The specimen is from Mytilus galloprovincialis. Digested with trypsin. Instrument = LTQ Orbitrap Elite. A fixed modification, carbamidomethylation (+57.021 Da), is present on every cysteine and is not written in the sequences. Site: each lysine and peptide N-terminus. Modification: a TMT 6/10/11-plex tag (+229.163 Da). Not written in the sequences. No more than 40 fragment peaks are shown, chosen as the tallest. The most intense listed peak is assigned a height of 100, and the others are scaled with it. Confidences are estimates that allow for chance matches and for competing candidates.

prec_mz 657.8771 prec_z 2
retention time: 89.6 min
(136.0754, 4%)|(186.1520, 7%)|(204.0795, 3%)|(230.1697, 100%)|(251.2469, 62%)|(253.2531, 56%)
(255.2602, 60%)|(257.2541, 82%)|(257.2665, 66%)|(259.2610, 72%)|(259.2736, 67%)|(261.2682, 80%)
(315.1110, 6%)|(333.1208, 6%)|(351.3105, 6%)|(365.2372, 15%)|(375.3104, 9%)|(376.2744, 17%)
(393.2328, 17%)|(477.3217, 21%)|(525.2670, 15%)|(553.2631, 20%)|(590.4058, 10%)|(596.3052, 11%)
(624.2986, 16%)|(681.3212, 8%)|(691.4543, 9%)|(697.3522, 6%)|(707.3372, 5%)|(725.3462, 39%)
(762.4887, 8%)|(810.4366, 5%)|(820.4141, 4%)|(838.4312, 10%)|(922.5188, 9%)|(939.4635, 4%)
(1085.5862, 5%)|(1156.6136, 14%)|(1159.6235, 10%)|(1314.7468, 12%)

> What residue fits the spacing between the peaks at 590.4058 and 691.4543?
Difference 101.0485, in line with threonine (T) (residue mass 101.0477).

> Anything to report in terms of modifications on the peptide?
Modifications to report: none.

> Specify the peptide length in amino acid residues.
Number of residues: 7.

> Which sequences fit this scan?
YCATITK (almost certain)

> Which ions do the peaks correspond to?
tag ion = 230.1697 | b(4) = 725.3462 | y(2) = 477.3217 | b(2) = 553.2631 | b(1) = 393.2328 | y(1) = 376.2744 | b(3) = 624.2986 | a(2) = 525.2670 | a(1) = 365.2372 | prec = 1314.7468 | a(3) = 596.3052 | y(3) = 590.4058 | b(5) = 838.4312 | y(4) = 691.4543 | y(6) = 922.5188 | y(5) = 762.4887 | internal-CAT-H2O = 315.1110 | a(4) = 697.3522 | internal-CAT = 333.1208 | b(4)-H2O = 707.3372 | a(5) = 810.4366 | b(5)-H2O = 820.4141 | Y immonium = 136.0754

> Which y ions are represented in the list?
y1, y2, y3, y4, y5 and y6.

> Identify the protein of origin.
2-hydroxyacyl-CoA lyase 2 (MGAL_10B059971, A0A8B6GU83), residues 38 to 44.